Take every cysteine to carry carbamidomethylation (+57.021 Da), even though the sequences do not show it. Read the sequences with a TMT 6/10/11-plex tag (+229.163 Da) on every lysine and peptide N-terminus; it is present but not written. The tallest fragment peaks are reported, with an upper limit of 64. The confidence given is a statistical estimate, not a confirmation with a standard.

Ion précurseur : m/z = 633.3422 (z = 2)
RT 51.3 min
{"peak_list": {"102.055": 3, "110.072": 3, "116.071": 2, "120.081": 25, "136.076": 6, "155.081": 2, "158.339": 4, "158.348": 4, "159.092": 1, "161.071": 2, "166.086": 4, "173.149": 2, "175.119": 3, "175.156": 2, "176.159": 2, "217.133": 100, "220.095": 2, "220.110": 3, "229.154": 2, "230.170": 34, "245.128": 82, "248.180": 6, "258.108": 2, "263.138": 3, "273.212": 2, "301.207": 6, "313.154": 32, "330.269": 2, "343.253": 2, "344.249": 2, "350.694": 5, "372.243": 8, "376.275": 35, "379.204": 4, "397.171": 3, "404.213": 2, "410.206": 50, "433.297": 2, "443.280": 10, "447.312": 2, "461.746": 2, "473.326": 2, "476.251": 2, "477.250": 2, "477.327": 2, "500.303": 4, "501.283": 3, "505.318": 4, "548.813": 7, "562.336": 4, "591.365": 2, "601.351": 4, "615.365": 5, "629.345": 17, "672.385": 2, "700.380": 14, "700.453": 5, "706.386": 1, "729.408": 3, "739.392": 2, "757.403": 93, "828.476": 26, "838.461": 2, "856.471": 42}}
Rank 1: AAAGEAGVPFF (prob. 99%)
Molecular formula: C57[13C]4H89N12[15N]O16
Calculated mass: 1264.6655 Da
Precursor mass error: +3.4 ppm
Bond coverage: 10 of 10
Protein: ATP-dependent zinc metalloprotease FtsH (ftsH, A0A6P1ZDY7)
Location: 227-237
Taxon: Oceanidesulfovibrio marinus
Cleavage: one end was not made by the enzyme
Order not shown by the fragments: none
Identified fragments:
y1	166.09
y2	313.15
y3	410.21
b1	301.21
b2	372.24
b3	443.28
b4	500.30
b5	629.35
b6	700.38
b7	757.40
b8	856.47
b7-H2O	739.39
b8-H2O	838.46
a1	273.21
a2	344.25
a5	601.35
a6	672.39
a7	729.41
a8	828.48
int(PF-CO)	217.13
int(PF)	245.13
int(AGE)	258.11
imm(E)	102.06
imm(F)	120.08
cleaved tag	230.17

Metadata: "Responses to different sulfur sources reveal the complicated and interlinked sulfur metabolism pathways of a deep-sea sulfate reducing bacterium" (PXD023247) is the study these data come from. The biological source of the sample is Oceanidesulfovibrio marinus. The sample: run type: fraction series; strain: CS1; material: cells. Proteins were proteolysed with trypsin. Acquisition: HCD on Q Exactive Plus.